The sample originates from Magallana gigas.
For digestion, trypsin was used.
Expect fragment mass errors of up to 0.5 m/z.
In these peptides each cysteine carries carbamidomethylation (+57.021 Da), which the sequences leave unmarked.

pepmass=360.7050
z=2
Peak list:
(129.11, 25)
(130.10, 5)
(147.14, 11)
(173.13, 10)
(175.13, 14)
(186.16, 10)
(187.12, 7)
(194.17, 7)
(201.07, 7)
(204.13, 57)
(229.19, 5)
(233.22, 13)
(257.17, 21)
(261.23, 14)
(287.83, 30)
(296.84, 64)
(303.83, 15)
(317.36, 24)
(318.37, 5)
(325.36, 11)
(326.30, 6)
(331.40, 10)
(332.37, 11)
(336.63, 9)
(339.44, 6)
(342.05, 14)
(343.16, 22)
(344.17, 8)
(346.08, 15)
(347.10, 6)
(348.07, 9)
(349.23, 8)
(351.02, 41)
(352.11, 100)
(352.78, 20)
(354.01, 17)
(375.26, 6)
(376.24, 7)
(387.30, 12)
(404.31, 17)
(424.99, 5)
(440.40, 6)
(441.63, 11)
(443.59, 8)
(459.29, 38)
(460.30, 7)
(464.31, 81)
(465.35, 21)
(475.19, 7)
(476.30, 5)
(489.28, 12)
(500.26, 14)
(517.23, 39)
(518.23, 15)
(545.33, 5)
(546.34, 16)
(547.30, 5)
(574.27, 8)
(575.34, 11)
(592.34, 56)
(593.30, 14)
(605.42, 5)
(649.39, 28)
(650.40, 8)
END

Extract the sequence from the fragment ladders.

The 2+ precursor ion, m/z 360.7050, has neutral mass 719.395 Da.

y ladder (C-terminus first), start = water + proton (19.018):
y1 147.14: +128.12 = K/Q
y2 204.13: +56.99 = G
y3 317.36: +113.23 = L/I
y4 464.31: +146.95 = F
y5 592.34: +128.03 = K/Q
y6 649.39: +57.05 = G
What remains between the final y ion and the whole peptide (MH+)? 71.01 = A

Start at 1.007 (a proton) and follow the b series from the N-terminus:
b(n) 129.11: +128.10 = a gap consistent with K/Q, or A + G
b(n) 257.17: +128.06 = K/Q
b(n) 404.31: +147.14 = F
b(n) 517.23: +112.92 = L/I
b(n) 574.27: +57.04 = G
MH+ - H2O - last b ion: 128.12 = K/Q

Assigned peptide AGQFIGK, theoretical mass 719.397 Da. The mass differences alone cannot distinguish L from I or K from Q.

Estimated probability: 99%
Peak assignments: prec-H2O 2+ = 352.11 | y4 = 464.31 | y5 2+ = 296.84 | y2 = 204.13 | y5 = 592.34 | b5 = 517.23 | y6 = 649.39 | b2 = 129.11 | y3 = 317.36 | b3 = 257.17 | y4 M+1 = 465.35 | b4 = 404.31 | a6 = 546.34 | b5 M+1 = 518.23 | y5 M+1 = 593.30 | b5-NH3 = 500.26 | y1 = 147.14 | y5-NH3 = 575.34 | y6 2+ = 325.36 | y2-H2O = 186.16 | b6 = 574.27 | y6 M+1 = 650.40 | a4 = 376.24 | a3 = 229.19